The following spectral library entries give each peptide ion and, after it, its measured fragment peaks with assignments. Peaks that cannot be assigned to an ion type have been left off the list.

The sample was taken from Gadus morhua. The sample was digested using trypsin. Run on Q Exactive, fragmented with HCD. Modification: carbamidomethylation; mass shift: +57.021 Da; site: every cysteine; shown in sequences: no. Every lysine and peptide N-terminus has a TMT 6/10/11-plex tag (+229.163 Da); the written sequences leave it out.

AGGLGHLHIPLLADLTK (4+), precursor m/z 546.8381
110.072: 61.6 immonium H
183.149: 15.3 int. IP-CO
211.144: 13.1 int. IP
223.155: 10.5 int. HL-CO
230.170: 36.2 cleaved tag
251.150: 9.3 int. HL
324.228: 6.3 int. IPL
361.711: 24.2 b6(2+)
376.275: 95.2 y1
418.252: 15.3 b7(2+)
477.323: 100.0 y2
486.782: 90.1 b8(2+)
510.292: 11.0 int. PLLAD
528.335: 4.7 b4
543.324: 58.7 b9(2+)
572.397: 5.2 y3-H2O
585.356: 14.6 b5
590.407: 18.6 y3
591.852: 6.7 b10(2+)
648.392: 17.3 b11(2+)
648.894: 18.2 b11(2+) M+1
687.424: 5.7 y4-H2O
694.420: 7.3 a6
705.435: 20.8 y4
722.415: 27.7 b6
758.461: 5.1 y5-H2O
776.471: 9.4 y5
797.967: 4.5 b14(2+)
807.503: 5.7 a7
835.499: 40.7 b7
972.557: 13.0 b8
1085.641: 6.9 b9
How sure: confident, 99%

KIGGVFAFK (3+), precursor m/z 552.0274
120.081: 44.7 immonium F
230.170: 100.0 cleaved tag
294.218: 20.2 b1(2+)
350.760: 9.1 b2(2+)
376.276: 56.6 y1
379.271: 13.1 b3(2+)
407.781: 45.6 b4(2+)
457.315: 36.5 b5(2+)
523.344: 46.4 y2
530.850: 36.7 b6(2+)
566.368: 27.5 b7(2+)
587.430: 13.2 b1
594.382: 43.8 y3
741.450: 39.2 y4
814.554: 14.0 b4
885.630: 17.5 a5
913.624: 13.2 b5
954.561: 21.4 y7
1060.693: 11.8 b6
1067.644: 15.2 y8
1131.728: 12.6 b7
How sure: confident, 99%

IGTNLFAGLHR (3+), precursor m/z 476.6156
110.071: 52.5 immonium H
120.081: 88.9 immonium F
158.092: 7.2 y1-NH3
175.119: 34.3 y1
230.170: 56.5 cleaved tag
295.151: 7.7 y2-NH3
312.177: 7.7 y2
315.259: 5.9 a1
343.254: 15.6 b1
379.208: 3.5 int. AGLH
400.275: 16.2 b2
425.261: 4.7 y3
473.328: 5.3 a3
482.283: 28.7 y4
483.311: 8.9 b3-H2O
501.323: 20.9 b3
536.293: 7.0 y5-NH3
553.320: 63.5 y5
587.371: 16.2 a4
597.355: 5.0 b4-H2O
615.366: 100.0 b4
700.388: 29.5 y6
700.455: 17.1 a5
728.450: 28.4 b5
How sure: confident, 99%

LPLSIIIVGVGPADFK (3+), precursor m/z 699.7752
120.081: 5.6 immonium F
141.102: 5.4 int. PA-CO
155.082: 8.6 int. GP
169.097: 4.2 int. PA
226.119: 4.5 int. GPA
230.171: 29.9 cleaved tag
270.182: 4.3 int. IVG
284.124: 6.0 int. PAD
315.260: 5.1 a1
341.146: 6.8 int. GPAD
343.255: 19.5 b1
376.276: 34.2 y1
403.735: 10.7 y5(2+)
523.345: 59.5 y2
553.392: 6.0 b3
622.414: 22.9 b4-H2O
638.372: 26.6 y3
640.425: 38.6 b4
709.409: 18.3 y4
725.514: 7.9 a5
735.498: 11.3 b5-H2O
753.509: 100.0 b5
806.463: 44.7 y5
863.484: 42.6 y6
866.593: 73.9 b6
962.553: 5.8 y7
979.677: 20.7 b7
1019.574: 14.8 y8
1078.745: 4.7 b8
1118.641: 4.5 y9
1135.767: 8.4 b9
How sure: confident, 99%

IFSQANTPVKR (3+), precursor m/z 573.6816
120.081: 19.6 immonium F
158.093: 6.2 y1-NH3
175.119: 30.8 y1
230.170: 100.0 cleaved tag
315.259: 12.8 a1
343.254: 16.2 b1
364.753: 5.3 y4(2+)
490.323: 8.7 b2
515.351: 4.5 y2-NH3
559.342: 12.7 b3-H2O
568.011: 4.9 precursor-NH3(3+)
577.354: 7.6 b3
615.363: 6.6 y9(2+)
688.896: 19.6 y10(2+)
705.414: 13.6 b4
711.471: 10.8 y4-NH3
728.498: 8.6 y4
776.452: 9.8 b5
890.492: 7.0 b6
943.591: 4.5 y6
1014.625: 5.0 y7
How sure: confident, 99%

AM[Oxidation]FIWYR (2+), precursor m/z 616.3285
120.081: 6.8 immonium F
136.076: 10.3 immonium Y
158.092: 5.0 y1-NH3
159.092: 18.0 immonium W
175.119: 22.0 y1
230.170: 27.4 cleaved tag
273.212: 6.1 a1
301.207: 8.0 b1
321.155: 7.0 y2-NH3
338.182: 2.5 y2
384.244: 5.3 b2-CH4SO
448.243: 2.1 b2
507.235: 6.1 y3-NH3
524.261: 2.8 y3
531.313: 15.7 b3-CH4SO
567.315: 2.2 a3
584.329: 100.0 precursor-CH4SO(2+)
595.310: 4.7 b3
637.346: 2.2 y4
644.397: 23.2 b4-CH4SO
708.396: 6.2 b4
784.414: 6.7 y5
830.476: 9.4 b5-CH4SO
867.449: 7.1 y6-CH4SO
894.475: 2.0 b5
How sure: confident, 99%